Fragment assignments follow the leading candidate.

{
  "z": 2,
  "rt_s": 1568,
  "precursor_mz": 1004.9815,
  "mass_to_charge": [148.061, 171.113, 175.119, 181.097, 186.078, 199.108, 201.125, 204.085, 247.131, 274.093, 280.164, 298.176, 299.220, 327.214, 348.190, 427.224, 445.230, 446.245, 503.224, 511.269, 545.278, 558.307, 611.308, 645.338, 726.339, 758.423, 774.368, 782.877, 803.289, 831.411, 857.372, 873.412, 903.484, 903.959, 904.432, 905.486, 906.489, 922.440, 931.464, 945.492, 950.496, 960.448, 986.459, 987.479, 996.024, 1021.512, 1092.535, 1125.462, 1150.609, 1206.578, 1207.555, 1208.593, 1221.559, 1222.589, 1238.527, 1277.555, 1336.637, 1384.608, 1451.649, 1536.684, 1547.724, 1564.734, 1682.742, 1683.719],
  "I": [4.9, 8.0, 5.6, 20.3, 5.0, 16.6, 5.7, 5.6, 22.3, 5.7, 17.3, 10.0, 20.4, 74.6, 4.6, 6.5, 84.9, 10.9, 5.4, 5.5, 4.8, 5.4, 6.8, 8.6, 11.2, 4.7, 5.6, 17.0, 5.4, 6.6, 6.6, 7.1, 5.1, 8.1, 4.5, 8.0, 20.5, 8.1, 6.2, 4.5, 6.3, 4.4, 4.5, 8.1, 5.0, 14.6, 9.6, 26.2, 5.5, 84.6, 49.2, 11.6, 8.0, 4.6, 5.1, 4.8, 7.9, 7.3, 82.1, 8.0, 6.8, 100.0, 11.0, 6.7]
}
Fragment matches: 148.061 is y1, 247.131 is y2, 348.190 is y3, 445.230 is y4, 558.307 is y5, 1682.742 is y16, 327.214 is b3, 950.496 is b9, 1021.512 is b10, 511.269 is b10(2+), 1092.535 is b11, 1221.559 is b12, 611.308 is b12(2+), 1336.637 is b13, 1451.649 is b14, 726.339 is b14(2+), 1564.734 is b15, 782.877 is b15(2+), 831.411 is b16(2+), 931.464 is b18(2+), 427.224 is y4-18, 1547.724 is b15-17, 774.368 is b15-17(2+), 873.412 is b17-17(2+), 922.440 is b18-18(2+), 299.220 is a3, 171.113 is AV internal, 181.097 is PT-18 internal, 199.108 is PT internal, 201.125 is TV internal, 280.164 is PTV-18 internal, 298.176 is PTV internal, 1683.719 is y16 M+1
Best hit: RAVPPNNSNAAEDDLPTVE (high)
PTMs: none
Theoretical neutral mass: 2007.9498 Da
Bond coverage: 11 of 18
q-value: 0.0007
Precursor neutral mass: 2007.948 Da
Residues the ladder does not order: R1-V3, P4-N9

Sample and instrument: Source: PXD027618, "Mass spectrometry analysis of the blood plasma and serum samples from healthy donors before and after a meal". The sample originates from Homo sapiens. Conditions of this sample: material: blood serum; clinical group: healthy; extract: endogenous peptides (below 10 kDa ultrafiltrate, C18 desalted). Measurement was carried out with no protease digestion. The instrument was Q Exactive HF.